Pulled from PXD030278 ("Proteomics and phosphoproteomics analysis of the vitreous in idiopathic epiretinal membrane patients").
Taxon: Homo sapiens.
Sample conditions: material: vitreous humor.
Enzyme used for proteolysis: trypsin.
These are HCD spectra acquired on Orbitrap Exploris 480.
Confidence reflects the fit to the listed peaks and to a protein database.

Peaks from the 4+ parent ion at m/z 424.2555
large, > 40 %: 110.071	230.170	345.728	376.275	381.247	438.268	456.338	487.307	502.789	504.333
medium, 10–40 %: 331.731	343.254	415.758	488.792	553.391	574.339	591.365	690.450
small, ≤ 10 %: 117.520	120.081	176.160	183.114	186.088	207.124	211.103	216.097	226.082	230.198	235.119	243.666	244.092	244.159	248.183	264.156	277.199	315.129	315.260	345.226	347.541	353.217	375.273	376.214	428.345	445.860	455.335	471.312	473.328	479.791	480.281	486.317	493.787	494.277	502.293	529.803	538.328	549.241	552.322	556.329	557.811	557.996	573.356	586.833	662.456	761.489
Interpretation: [+229.1629]-LLPHANEVSQK[+229.1629]
Match probability: 0.99
Formula: C70[13C]8H130N18[15N]2O21; Precursor mass error: +0.0 ppm; Matched intensity: 82%; Bond coverage: 10 of 10; Protein match: Apolipoprotein A-IV (APOA4, P06727); Position in protein: 113-123
Annotated peaks:
  376.28 y1
  456.34 b2
  438.27 b6++
  345.73 b4++
  502.79 b7++
  381.25 b5++
  487.31 y2-NH3
  230.17 whole tag
  110.07 imm. H
  504.33 y2
  591.37 y3
  553.39 b3
  343.25 b1
  690.45 b4
  574.34 y3-NH3
  235.12 int PH
  244.16 y2-NH3++
  186.09 int AN
  244.09 int NE
  573.36 y3-H2O
  662.46 a4
  216.10 int SQ
  494.28 b7-NH3++
  552.32 b8++
  761.49 b5
  315.13 int ANE
  549.24 int PHANE
  586.83 b9-H2O++
  493.79 b7-H2O++
  315.26 a1
  226.08 int NE-H2O
  428.35 a2
  207.12 int PH-CO